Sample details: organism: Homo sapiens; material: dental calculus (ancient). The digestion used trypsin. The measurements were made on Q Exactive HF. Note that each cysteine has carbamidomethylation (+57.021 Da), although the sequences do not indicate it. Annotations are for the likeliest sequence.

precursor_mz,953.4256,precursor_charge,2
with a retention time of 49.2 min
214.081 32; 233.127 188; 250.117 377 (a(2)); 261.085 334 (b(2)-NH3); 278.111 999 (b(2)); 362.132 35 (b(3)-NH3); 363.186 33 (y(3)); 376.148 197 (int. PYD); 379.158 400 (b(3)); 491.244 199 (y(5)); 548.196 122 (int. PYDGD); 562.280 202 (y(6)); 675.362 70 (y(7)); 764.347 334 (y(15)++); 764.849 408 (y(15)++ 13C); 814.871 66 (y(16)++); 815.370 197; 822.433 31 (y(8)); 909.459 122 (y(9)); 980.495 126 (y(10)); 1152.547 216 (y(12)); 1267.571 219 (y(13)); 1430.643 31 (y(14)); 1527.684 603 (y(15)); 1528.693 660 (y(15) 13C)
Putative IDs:
1) NYTPYDGDASFLAGATDK [confident, 99%]
Calculated mass: 1904.8428 Da
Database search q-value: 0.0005
Measured neutral mass: 1904.837 Da
Order taken from the database: N1-Y2, G7-D8, G14-A15, T16-K18